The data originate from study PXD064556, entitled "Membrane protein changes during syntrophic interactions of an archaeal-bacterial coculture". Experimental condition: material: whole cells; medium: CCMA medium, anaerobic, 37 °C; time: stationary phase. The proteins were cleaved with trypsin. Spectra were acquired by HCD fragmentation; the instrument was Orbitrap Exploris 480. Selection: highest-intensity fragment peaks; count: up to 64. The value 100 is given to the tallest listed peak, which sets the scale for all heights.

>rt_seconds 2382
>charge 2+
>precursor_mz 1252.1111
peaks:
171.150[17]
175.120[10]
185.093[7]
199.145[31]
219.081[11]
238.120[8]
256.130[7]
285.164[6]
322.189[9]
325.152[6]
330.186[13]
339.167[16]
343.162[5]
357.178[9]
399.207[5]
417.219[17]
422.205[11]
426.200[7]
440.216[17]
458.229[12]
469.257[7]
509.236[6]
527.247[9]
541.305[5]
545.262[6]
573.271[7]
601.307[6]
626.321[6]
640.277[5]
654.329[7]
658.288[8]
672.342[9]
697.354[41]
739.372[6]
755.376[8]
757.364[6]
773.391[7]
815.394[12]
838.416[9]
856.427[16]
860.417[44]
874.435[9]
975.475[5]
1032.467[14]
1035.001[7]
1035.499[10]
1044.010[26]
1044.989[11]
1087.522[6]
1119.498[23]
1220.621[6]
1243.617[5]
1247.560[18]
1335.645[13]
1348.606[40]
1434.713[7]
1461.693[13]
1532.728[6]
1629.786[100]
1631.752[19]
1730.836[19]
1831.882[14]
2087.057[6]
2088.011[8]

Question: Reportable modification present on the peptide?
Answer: Nope.

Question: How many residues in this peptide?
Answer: The peptide has 23 residues.

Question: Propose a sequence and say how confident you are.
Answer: {"VVMSPSATTPALTQSGDYPMFFR": 0.99}

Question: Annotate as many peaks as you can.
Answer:
- y1, 175.120
- y2, 322.189
- y3, 469.257
- y5, 697.354
- y6, 860.417
- y8, 1032.467
- y9, 1119.498
- y10, 1247.560
- y11, 1348.606
- y12, 1461.693
- y13, 1532.728
- y14, 1629.786
- y14(2+), 815.394
- y15, 1730.836
- y16, 1831.882
- y19(2+), 1044.010
- y20(2+), 1087.522
- b2, 199.145
- b3, 330.186
- b4, 417.219
- b6, 601.307
- b7, 672.342
- b8, 773.391
- b9, 874.435
- y19-18(2+), 1035.001
- y19-17(2+), 1035.499
- b4-18, 399.207
- b7-18, 654.329
- b8-18, 755.376
- b9-18, 856.427
- a2, 171.150
- internal SP, 185.093
- internal MS, 219.081
- internal PSA-18, 238.120
- internal PSA, 256.130
- internal SPSA, 343.162
- internal PSAT, 357.178
- internal PSATT, 458.229

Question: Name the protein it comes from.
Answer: High-affinity branched chain amino acid ABC transporter, periplasmic branched chain amino acid-binding protein (DVU_0547, Q72EN0, Nitratidesulfovibrio vulgaris), residues 120 to 142.

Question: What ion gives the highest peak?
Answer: m/z 1629.786: y14, the last 14 residues (PALTQSGDYPMFFR), charge 1+.

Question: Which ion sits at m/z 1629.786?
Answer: The peak at m/z 1629.786 is the ion y14, which here means the last 14 residues (PALTQSGDYPMFFR), charge 1+.